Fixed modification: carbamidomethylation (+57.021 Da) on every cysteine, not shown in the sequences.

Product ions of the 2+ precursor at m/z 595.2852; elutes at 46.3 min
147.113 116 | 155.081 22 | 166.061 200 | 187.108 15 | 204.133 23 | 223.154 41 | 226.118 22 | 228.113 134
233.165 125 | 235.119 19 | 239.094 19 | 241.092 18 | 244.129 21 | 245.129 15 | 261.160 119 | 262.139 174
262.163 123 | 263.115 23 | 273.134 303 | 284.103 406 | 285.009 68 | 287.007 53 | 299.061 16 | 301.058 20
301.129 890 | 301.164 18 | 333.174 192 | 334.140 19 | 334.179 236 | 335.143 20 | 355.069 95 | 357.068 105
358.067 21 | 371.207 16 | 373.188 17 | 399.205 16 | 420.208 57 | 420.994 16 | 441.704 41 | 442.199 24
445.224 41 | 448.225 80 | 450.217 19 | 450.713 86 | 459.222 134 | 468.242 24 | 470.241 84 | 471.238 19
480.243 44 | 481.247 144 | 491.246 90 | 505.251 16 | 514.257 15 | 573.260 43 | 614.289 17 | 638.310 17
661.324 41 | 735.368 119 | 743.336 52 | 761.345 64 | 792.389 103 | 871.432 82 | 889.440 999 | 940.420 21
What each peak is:
m/z 147.11: y1+ +K
m/z 420.21: y4+ +GSE
m/z 491.25: y5+ +A
m/z 638.31: y6+ +F
m/z 735.37: y7+ +P
m/z 792.39: y8+ +G
m/z 889.44: y9+ +P
m/z 445.22: y9++
m/z 301.13: b2+ +YH
m/z 871.43: y9-H2O+
m/z 273.13: a2+
m/z 155.08: int. PG
m/z 235.12: int. HP
m/z 245.13: int. PF
m/z 373.19: int. GPFA
m/z 399.21: int. PGPF
m/z 470.24: int. PGPFA
Top hit: YHPGPFAGSEK (prob. 99%)
Modified residues: none | Mass error: -0.4 ppm | Bonds covered: 7 of 10 | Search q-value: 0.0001 | From protein: Murein peptide amidase A (B9G79_10155, A0A1Z3N8U8) | Location: 103-113 | Neutral mass: 1188.556 Da | Order not fixed by the main ion series: Y1-H2, G8-E10

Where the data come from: Recorded for this sample: organism: Bdellovibrio bacteriovorus; material: cells; extract: whole cell extract; method: Q Exactive, HCD, 120 min gradient. Enzyme used for proteolysis: trypsin. Fragmentation | HCD.